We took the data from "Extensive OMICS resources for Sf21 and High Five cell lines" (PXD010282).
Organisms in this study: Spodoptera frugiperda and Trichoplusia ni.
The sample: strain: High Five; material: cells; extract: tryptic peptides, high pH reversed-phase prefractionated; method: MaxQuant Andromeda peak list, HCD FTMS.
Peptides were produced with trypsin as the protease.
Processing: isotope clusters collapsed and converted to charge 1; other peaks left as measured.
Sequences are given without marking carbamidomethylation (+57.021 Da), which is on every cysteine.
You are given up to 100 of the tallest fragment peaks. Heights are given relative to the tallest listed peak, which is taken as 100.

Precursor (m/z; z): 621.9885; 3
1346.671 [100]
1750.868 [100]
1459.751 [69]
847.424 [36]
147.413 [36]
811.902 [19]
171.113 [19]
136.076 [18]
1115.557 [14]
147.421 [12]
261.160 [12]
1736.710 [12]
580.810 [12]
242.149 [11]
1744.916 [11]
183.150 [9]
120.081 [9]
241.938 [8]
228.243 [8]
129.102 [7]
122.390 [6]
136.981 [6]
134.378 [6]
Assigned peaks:
120.08 imm. F
136.08 imm. Y
171.11 b2
242.15 b3
580.81 y9 2+
811.90 y13 2+
847.42 y14 2+
1346.67 y11
1459.75 y12
1750.87 y15
ID: LGAYIADVFSHDRFPR
How sure: 90%
Not ruled out: none
Modified residues: none | Formula: C86H126N24O23 | Mass error: +0.5 ppm | Intensity explained: 73% | Bond coverage: 6 of 15 | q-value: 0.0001